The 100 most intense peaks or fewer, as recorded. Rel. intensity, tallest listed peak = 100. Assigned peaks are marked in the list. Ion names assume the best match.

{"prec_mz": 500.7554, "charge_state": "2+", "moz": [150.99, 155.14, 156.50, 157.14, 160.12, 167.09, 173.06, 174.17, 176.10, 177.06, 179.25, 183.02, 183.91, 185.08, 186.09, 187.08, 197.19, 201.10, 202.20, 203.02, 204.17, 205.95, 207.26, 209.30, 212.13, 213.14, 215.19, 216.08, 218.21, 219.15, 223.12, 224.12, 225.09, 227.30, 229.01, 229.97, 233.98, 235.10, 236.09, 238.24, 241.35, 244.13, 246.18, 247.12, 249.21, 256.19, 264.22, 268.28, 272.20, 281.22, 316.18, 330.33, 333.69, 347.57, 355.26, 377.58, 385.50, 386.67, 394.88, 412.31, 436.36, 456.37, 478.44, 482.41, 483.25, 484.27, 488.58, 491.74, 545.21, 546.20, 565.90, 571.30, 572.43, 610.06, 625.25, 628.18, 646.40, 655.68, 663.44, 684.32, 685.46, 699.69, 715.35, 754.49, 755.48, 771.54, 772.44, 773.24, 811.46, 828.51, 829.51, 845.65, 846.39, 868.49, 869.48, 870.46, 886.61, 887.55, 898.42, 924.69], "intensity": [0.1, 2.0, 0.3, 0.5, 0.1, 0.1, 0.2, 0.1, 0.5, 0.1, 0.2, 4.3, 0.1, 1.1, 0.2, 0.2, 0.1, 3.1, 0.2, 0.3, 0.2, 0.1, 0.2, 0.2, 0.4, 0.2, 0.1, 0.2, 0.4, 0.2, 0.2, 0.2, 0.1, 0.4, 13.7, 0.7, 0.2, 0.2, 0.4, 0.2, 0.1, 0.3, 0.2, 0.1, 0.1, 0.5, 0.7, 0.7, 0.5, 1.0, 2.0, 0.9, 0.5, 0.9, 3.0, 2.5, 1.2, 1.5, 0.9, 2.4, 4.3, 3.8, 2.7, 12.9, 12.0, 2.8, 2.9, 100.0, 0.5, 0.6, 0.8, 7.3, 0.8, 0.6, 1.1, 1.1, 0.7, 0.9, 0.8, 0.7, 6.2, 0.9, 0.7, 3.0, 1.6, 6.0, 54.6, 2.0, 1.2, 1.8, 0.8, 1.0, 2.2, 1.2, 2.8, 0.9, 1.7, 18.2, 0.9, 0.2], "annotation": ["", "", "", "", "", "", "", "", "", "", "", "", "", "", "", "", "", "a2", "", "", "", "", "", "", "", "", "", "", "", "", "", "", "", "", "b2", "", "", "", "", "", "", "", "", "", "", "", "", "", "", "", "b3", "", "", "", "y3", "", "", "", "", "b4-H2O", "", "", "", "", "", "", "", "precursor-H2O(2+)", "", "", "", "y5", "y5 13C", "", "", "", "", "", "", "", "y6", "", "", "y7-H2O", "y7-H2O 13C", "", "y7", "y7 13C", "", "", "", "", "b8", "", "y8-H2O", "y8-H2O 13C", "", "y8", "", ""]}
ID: IDSNSESLK[+8.0142]
Probability: 99%
Mods: a heavy SILAC label on K9
Elemental formula: C34[13C]6H69N9[15N]2O18
Calculated monoisotopic mass: 999.4964 Da
Mass error: -0.2 ppm
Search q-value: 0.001
Precursor neutral mass: 999.496 Da

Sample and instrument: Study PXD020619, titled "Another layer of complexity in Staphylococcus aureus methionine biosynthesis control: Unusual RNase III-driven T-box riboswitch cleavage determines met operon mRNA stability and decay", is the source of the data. Organism(s): Staphylococcus aureus subsp. aureus str. Newman. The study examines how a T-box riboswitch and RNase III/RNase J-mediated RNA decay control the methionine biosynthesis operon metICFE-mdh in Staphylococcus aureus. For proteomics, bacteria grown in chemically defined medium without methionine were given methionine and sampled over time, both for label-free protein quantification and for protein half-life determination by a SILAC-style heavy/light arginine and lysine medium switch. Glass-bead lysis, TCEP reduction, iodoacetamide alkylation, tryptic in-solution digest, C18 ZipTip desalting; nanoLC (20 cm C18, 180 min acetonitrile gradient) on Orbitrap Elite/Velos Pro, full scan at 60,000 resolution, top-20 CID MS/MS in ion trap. Recorded for this sample: strain: Newman; material: cells; medium: chemically defined medium without methionine; treatment: methionine addition after methionine deprivation; dose: 10 mM methionine. Enzymatic digestion was performed using trypsin. Fragment masses are of low resolution, good to about 0.5 m/z.